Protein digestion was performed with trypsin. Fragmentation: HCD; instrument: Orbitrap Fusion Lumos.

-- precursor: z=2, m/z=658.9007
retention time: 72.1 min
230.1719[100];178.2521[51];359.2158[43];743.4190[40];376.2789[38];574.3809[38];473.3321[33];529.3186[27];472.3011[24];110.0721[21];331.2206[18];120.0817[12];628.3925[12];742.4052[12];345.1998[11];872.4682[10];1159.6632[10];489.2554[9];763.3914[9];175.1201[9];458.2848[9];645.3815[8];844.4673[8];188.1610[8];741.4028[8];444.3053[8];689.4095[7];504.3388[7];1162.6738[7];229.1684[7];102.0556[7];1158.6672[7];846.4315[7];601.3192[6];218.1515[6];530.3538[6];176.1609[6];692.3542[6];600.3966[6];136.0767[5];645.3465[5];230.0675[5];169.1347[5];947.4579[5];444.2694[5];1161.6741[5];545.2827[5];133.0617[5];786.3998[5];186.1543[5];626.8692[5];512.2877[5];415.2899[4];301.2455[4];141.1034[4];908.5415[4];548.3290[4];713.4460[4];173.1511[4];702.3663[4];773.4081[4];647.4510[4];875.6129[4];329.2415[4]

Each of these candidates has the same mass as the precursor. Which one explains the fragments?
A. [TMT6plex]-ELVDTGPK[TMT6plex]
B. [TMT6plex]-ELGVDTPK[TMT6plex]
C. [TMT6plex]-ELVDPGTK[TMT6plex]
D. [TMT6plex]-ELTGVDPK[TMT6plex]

Pick B, [TMT6plex]-ELGVDTPK[TMT6plex].

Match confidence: 0.99
Labelled peaks: 102.06 is imm E, 230.17 is cleaved tag, 331.22 is a1, 359.22 is b1, 376.28 is y1, 444.31 is a2, 472.30 is b2, 473.33 is y2, 529.32 is b3, 574.38 is y3, 600.40 is a4, 628.39 is b4, 689.41 is y4, 743.42 is b5, 844.47 is b6